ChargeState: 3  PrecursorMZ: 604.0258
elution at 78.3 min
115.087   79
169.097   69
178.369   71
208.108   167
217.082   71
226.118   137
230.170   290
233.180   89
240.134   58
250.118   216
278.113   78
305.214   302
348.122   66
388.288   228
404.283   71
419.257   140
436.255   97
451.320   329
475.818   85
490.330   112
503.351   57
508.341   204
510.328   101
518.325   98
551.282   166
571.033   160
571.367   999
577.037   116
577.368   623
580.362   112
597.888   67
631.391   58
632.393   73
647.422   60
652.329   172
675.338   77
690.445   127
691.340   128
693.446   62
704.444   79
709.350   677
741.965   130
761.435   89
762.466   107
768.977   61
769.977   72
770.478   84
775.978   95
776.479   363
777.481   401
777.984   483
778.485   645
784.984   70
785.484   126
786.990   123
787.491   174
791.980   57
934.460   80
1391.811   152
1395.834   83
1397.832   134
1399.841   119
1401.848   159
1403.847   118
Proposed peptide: [TMTpro]-NVK[TMTpro]S[Phospho]LEK[TMTpro] (prob. 0.99)
Chemical formula: C59[13C]21H140N13[15N]6O24P | Precursor mass error: -1.5 ppm | Explained intensity: 26% | Protein match: Small ribosomal subunit protein uS10 (Rps20, P60867) | Organism: Mus musculus | Precursor neutral mass: 1809.056 Da
Assigned peaks: 305.214 -> tag ion, 419.257 -> b1, 451.320 -> y1, 475.818 -> b3^2, 490.330 -> a2, 510.328 -> b4-H3PO4^2, 518.325 -> b2, 571.367 -> p-H3PO4^3, 580.362 -> y2, 597.888 -> y5-H3PO4^2, 631.391 -> b6-H3PO4^2, 647.422 -> y6-H3PO4^2, 693.446 -> y3, 762.466 -> y4-H3PO4, 1391.811 -> y6

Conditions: The sample comes from Mus musculus. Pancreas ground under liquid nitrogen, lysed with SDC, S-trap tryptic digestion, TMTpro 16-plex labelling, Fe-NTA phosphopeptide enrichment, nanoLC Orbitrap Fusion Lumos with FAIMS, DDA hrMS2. Conditions of this sample: material: pancreas tissue; extract: phosphopeptide enrichment (Fe-NTA). The digest was prepared with trypsin. For these measurements the instrument was Orbitrap Fusion Lumos and fragmentation was done by HCD.